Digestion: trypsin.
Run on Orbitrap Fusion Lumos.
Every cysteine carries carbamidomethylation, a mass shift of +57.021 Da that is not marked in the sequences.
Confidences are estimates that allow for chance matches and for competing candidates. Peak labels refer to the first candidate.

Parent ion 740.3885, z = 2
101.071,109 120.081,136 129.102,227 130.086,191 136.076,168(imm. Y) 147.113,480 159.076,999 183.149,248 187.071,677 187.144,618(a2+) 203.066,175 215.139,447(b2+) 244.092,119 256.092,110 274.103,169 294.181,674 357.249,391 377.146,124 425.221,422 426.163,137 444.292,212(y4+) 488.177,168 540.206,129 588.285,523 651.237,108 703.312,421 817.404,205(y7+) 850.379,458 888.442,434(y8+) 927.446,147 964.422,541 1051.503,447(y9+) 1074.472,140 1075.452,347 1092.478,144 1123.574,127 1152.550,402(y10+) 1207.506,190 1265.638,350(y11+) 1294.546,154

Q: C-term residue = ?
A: R (arginine).

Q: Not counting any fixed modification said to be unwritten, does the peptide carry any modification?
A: Modifications to report: none.

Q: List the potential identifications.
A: TILTYAEEDVGLR (confidence 0.99)